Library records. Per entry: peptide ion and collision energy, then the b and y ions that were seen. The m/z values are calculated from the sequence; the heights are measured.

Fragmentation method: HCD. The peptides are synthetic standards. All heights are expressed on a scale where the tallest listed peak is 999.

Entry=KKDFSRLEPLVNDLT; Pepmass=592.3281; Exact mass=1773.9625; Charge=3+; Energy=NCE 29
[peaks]
mz=120.066 | i=281 | ann=y1
mz=129.102 | i=108 | ann=b2^2
mz=233.150 | i=47 | ann=y2
mz=257.197 | i=30 | ann=b2
mz=372.224 | i=23 | ann=b3
mz=381.716 | i=2 | ann=b6^2
mz=438.259 | i=3 | ann=b7^2
mz=462.219 | i=2 | ann=y4
mz=502.780 | i=88 | ann=b8^2
mz=519.293 | i=5 | ann=b4
mz=551.306 | i=72 | ann=b9^2
mz=585.330 | i=12 | ann=y10^2
mz=607.848 | i=499 | ann=b10^2
mz=657.382 | i=416 | ann=b11^2
mz=674.372 | i=4 | ann=y6
mz=714.404 | i=135 | ann=b12^2
mz=762.426 | i=5 | ann=b6
mz=771.917 | i=999 | ann=b13^2
mz=828.459 | i=159 | ann=b14^2
mz=875.510 | i=6 | ann=b7
mz=1004.552 | i=49 | ann=b8
mz=1214.689 | i=13 | ann=b10
mz=1313.758 | i=6 | ann=b11
mz=1542.828 | i=4 | ann=b13

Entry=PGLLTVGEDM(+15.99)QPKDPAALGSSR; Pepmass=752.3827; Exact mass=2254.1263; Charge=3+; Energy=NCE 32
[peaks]
mz=155.081 | i=869 | ann=b2
mz=175.119 | i=304 | ann=y1
mz=268.166 | i=990 | ann=b3
mz=381.250 | i=171 | ann=b4
mz=406.204 | i=141 | ann=y4
mz=482.297 | i=59 | ann=b5
mz=519.289 | i=104 | ann=y5
mz=549.799 | i=99 | ann=y11^2
mz=590.326 | i=88 | ann=y6
mz=661.363 | i=57 | ann=y7
mz=687.346 | i=124 | ann=y13^2
mz=758.416 | i=999 | ann=y8
mz=809.380 | i=39 | ann=y15^2
mz=837.891 | i=229 | ann=y16^2
mz=873.442 | i=171 | ann=y9
mz=887.425 | i=178 | ann=y17^2
mz=937.949 | i=195 | ann=y18^2
mz=994.491 | i=97 | ann=y19^2
mz=1098.590 | i=419 | ann=y11
mz=1226.649 | i=53 | ann=y12

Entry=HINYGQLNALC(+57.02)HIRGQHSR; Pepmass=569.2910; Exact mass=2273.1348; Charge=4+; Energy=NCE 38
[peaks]
mz=175.119 | i=794 | ann=y1
mz=251.150 | i=540 | ann=b2
mz=365.193 | i=247 | ann=b3
mz=399.210 | i=116 | ann=y3
mz=495.771 | i=215 | ann=y8^2
mz=527.268 | i=130 | ann=y4
mz=528.257 | i=447 | ann=b4
mz=575.786 | i=542 | ann=y9^2
mz=584.290 | i=145 | ann=y5
mz=585.278 | i=359 | ann=b5
mz=632.328 | i=570 | ann=y10^2
mz=637.324 | i=183 | ann=y16^3
mz=667.847 | i=535 | ann=y11^2
mz=713.337 | i=433 | ann=b6
mz=724.868 | i=999 | ann=y12^2
mz=781.410 | i=408 | ann=y13^2
mz=826.421 | i=161 | ann=b7

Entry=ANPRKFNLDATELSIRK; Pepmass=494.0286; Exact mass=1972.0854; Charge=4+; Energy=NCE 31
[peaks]
mz=147.113 | i=79 | ann=y1
mz=186.087 | i=226 | ann=b2
mz=208.653 | i=17 | ann=y3^2
mz=252.169 | i=136 | ann=y4^2
mz=303.214 | i=55 | ann=y2
mz=308.711 | i=228 | ann=y5^2
mz=352.858 | i=7 | ann=b9^3
mz=357.706 | i=17 | ann=b6^2
mz=373.232 | i=30 | ann=y6^2
mz=416.298 | i=167 | ann=y3
mz=423.756 | i=58 | ann=y7^2
mz=439.241 | i=19 | ann=b4
mz=459.274 | i=80 | ann=y8^2
mz=469.593 | i=14 | ann=y12^3
mz=471.269 | i=44 | ann=b8^2
mz=503.330 | i=999 | ann=y4
mz=516.788 | i=87 | ann=y9^2
mz=528.783 | i=132 | ann=b9^2
mz=564.301 | i=127 | ann=b10^2
mz=567.336 | i=30 | ann=b5
mz=573.330 | i=61 | ann=y10^2
mz=596.676 | i=496 | ann=y15^3
mz=614.825 | i=126 | ann=b11^2
mz=616.414 | i=335 | ann=y5
mz=630.351 | i=33 | ann=y11^2
mz=634.690 | i=37 | ann=y16^3
mz=679.347 | i=270 | ann=b12^2
mz=714.405 | i=14 | ann=b6
mz=735.889 | i=21 | ann=b13^2
mz=745.457 | i=110 | ann=y6
mz=828.448 | i=22 | ann=b7
mz=846.504 | i=53 | ann=y7
mz=917.541 | i=26 | ann=y8
mz=941.532 | i=11 | ann=b8
mz=1032.568 | i=26 | ann=y9
mz=1056.558 | i=14 | ann=b9

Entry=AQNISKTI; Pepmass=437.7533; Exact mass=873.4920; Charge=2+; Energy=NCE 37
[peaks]
mz=132.102 | i=204 | ann=y1
mz=200.103 | i=999 | ann=b2
mz=233.150 | i=291 | ann=y2
mz=314.146 | i=280 | ann=b3
mz=361.245 | i=293 | ann=y3
mz=427.230 | i=22 | ann=b4
mz=448.277 | i=427 | ann=y4
mz=561.361 | i=74 | ann=y5
mz=675.404 | i=101 | ann=y6
mz=743.405 | i=27 | ann=b7